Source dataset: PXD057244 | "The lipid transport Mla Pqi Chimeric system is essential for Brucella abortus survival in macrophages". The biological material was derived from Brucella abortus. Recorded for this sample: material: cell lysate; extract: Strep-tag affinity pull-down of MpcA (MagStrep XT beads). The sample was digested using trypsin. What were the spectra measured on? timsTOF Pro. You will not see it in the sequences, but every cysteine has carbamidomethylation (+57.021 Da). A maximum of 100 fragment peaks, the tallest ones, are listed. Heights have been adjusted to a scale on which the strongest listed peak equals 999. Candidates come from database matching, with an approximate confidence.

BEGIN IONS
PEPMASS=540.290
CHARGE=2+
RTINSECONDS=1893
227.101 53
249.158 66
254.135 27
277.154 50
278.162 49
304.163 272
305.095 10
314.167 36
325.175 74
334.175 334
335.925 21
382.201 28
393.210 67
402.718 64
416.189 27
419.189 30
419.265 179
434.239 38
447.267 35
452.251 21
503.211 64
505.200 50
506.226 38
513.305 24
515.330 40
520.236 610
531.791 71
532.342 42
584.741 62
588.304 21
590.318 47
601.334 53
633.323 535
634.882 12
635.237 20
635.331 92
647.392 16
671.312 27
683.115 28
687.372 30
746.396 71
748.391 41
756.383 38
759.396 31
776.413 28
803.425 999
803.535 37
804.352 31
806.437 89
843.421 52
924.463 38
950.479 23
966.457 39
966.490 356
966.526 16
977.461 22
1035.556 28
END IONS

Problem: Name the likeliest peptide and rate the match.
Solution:
1) LYGLITDER (confidence 99%)

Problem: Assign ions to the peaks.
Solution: 249.158 a2 | 277.154 b2 | 304.163 y2 | 334.175 b3 | 393.210 y7-H2O++ | 419.189 y3 | 419.265 a4 | 447.267 b4 | 503.211 y4-NH3 | 520.236 y4 | 633.323 y5 | 746.396 y6 | 776.413 b7 | 803.425 y7 | 966.490 y8

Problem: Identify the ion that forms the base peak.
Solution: The peak at m/z 803.425 comes from y7, that is, the last 7 residues (GLITDER), charge 1+.